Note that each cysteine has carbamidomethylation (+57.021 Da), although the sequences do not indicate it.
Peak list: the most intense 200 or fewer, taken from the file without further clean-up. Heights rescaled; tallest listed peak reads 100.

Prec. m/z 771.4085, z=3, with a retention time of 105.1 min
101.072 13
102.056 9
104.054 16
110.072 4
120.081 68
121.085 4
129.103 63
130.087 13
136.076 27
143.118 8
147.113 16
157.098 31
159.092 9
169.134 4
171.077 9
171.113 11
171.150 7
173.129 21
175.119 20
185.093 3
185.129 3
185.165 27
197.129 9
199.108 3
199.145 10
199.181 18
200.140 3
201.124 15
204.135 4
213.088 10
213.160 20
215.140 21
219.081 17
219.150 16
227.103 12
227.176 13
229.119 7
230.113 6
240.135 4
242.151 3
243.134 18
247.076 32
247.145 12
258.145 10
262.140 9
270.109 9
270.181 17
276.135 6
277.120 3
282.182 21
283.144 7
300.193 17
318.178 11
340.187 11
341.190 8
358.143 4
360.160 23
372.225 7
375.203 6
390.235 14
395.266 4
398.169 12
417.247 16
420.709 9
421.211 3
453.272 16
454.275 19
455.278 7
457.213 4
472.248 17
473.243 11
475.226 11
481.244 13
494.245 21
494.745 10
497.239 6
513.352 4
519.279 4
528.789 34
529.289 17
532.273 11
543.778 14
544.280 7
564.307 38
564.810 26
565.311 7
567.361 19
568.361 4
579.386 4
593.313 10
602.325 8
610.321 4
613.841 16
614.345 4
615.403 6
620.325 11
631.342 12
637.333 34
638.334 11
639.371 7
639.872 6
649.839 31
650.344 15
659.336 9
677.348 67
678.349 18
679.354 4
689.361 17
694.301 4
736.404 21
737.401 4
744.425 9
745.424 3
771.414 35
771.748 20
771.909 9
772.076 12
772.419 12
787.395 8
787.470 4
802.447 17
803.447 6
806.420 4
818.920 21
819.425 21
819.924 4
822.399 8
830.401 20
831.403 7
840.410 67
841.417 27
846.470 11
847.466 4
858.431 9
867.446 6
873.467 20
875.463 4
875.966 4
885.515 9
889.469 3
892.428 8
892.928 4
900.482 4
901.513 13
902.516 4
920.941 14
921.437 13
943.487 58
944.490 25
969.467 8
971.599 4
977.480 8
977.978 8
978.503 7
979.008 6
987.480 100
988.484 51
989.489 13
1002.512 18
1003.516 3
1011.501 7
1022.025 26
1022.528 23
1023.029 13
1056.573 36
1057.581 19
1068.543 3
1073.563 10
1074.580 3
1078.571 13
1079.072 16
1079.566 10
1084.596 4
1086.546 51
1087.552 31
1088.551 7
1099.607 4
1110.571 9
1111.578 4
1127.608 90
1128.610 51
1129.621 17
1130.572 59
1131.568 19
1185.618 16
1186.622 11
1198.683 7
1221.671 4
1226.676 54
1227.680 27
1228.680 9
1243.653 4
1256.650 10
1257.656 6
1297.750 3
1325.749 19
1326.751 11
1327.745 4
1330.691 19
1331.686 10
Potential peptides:
1. (carb)-IISSDRDLLAVVFYGTEKDK, probability 99%
Molecular formula: C103H166N26O34; Theoretical neutral mass: 2311.2060 Da; Precursor error: -1.0 ppm; Share of listed intensity explained: 62%; Cleavages seen: 16 of 19; From protein: X-ray repair cross-complementing protein 6 (XRCC6, P12956); Position in protein: 75-94; Precursor neutral mass: 2311.204 Da; Order not shown by the fragments: S4-D7
Fragment annotation: 147.113 (y1); 262.140 (y2); 390.235 (y3); 519.279 (y4); 620.325 (y5); 677.348 (y6); 840.410 (y7); 420.709 (y7++); 987.480 (y8); 494.245 (y8++); 1086.546 (y9); 543.778 (y9++); 1185.618 (y10); 593.313 (y10++); 1256.650 (y11); 978.503 (y17++); 1022.025 (y18++); 1078.571 (y19++); 157.098 (b1); 270.181 (b2); 830.401 (b7); 943.487 (b8); 472.248 (b8++); 1056.573 (b9); 528.789 (b9++); 1127.608 (b10); 564.307 (b10++); 1226.676 (b11); 613.841 (b11++); 1325.749 (b12); 130.087 (y1-NH3); 372.225 (y3-H2O); 659.336 (y6-H2O); 822.399 (y7-H2O); 969.467 (y8-H2O); 1068.543 (y9-H2O); 129.103 (a1); 1099.607 (a10); 1198.683 (a11); 1297.750 (a12); 771.414 (precursor+++); 143.118 (int. AV-CO); 171.113 (int. AV); 171.150 (int. VV-CO); 173.129 (int. IS-CO); 185.129 (int. LA); 199.145 (int. VV); 199.181 (int. LL-CO); 201.124 (int. IS); 219.150 (int. VF-CO); 227.176 (int. LL); 229.119 (int. DL); 240.135 (int. EK-H2O); 247.145 (int. VF); 258.145 (int. EK); 417.247 (int. AVVF); 102.056 (imm(E)); 120.081 (imm(F)); 136.076 (imm(Y)); 121.085 (imm(F) isotope); 421.211 (y7++ isotope); 494.745 (y8++ isotope); 529.289 (b9++ isotope); 544.280 (y9++ isotope); 564.810 (b10++ isotope); 565.311 (b10++ 2nd isotope); 614.345 (b11++ isotope); 678.349 (y6 isotope); 679.354 (y6 2nd isotope); 771.748 (precursor+++ isotope); 772.076 (precursor+++ 2nd isotope); 831.403 (b7 isotope); 841.417 (y7 isotope); 944.490 (b8 isotope); 979.008 (y17++ isotope); 988.484 (y8 isotope); 989.489 (y8 2nd isotope); 1022.528 (y18++ isotope); 1023.029 (y18++ 2nd isotope); 1057.581 (b9 isotope); 1079.072 (y19++ isotope); 1079.566 (y19++ 2nd isotope); 1087.552 (y9 isotope); 1088.551 (y9 2nd isotope); 1128.610 (b10 isotope); 1129.621 (b10 2nd isotope); 1186.622 (y10 isotope); 1227.680 (b11 isotope); 1228.680 (b11 2nd isotope); 1257.656 (y11 isotope); 1326.751 (b12 isotope); 1327.745 (b12 2nd isotope)

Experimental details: The sample material stems from Homo sapiens. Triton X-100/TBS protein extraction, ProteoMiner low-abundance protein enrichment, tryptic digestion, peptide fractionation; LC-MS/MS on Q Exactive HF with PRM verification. Experimental condition: material: bladder tissue; method: LC-MS/MS, Q Exactive HF. The protease used was trypsin. For these spectra the fragmentation method was HCD.